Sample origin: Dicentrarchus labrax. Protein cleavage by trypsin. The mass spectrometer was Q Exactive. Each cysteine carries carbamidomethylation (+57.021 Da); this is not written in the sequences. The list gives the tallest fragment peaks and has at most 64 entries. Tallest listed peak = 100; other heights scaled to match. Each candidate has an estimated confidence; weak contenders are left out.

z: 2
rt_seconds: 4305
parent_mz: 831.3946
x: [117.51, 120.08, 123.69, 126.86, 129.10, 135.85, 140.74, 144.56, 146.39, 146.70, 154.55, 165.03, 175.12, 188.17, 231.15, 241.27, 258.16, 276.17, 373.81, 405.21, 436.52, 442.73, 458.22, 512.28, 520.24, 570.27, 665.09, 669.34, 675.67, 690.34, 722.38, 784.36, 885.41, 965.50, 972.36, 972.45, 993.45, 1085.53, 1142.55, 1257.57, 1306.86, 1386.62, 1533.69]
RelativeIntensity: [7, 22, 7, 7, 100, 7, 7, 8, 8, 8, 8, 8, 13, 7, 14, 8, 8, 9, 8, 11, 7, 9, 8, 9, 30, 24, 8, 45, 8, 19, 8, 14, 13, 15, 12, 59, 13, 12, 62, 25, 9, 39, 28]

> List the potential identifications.
1. KFEDGLSTDVYTMR (99%)

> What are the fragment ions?
F immonium	120.08
y1	175.12
b2-H2O	258.16
b2	276.17
b3	405.21
b4	520.24
y4	570.27
y5	669.34
b6	690.34
y6	784.36
y7	885.41
y8	972.45
b9	993.45
y9	1085.53
y10	1142.55
y11	1257.57
y12	1386.62
y13	1533.69

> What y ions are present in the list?
y1, y4, y5, y6, y7, y8, y9, y10, y11, y12 and y13.

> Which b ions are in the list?
b2, b3, b4, b6 and b9.

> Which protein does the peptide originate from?
Complement C3 (LOC127354389, A0A8C4HN87), residues 1526 to 1539; number of other genes with the same peptide: 1.

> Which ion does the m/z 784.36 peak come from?
The ion y6 gives the peak at m/z 784.36; it corresponds to the last 6 residues (DVYTMR), charge 1+.